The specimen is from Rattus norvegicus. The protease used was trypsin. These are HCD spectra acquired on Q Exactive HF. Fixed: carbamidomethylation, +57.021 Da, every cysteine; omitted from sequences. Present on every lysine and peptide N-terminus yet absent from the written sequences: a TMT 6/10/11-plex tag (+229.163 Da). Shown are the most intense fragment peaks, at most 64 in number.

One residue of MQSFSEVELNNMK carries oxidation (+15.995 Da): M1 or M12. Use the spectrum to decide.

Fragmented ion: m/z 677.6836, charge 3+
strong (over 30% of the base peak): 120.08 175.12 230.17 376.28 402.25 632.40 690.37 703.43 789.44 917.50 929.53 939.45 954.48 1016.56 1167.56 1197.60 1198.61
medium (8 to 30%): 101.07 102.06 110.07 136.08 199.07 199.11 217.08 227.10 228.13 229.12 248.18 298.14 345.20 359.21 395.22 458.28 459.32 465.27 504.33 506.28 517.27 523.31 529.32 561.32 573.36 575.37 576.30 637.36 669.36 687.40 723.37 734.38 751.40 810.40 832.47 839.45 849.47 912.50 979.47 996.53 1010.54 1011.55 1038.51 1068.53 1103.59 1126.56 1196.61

It is on M12, making the peptide MQSFSEVELNNM[Oxidation]K. When tested against b4 at 723.37, b6 at 939.45 and b8 at 1167.56, the placement at M12 holds and the placement at M1 does not.

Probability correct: 99%
Annotated peaks: 376.28 [y1]; 230.17 [cleaved tag]; 939.45 [b6]; 929.53 [y6-CH4SO]; 1167.56 [b8]; 120.08 [Imm-F]; 506.28 [y2-NH3]; 102.06 [Imm-E]; 723.37 [b4]; 637.36 [y3]; 687.40 [y4-CH4SO]; 1038.51 [b7]; 751.40 [y4]; 573.36 [y3-CH4SO]; 576.30 [b3]; 810.40 [b5]; 523.31 [y2]; 101.07 [Imm-Q]; 459.32 [y2-CH4SO]; 734.38 [y4-NH3]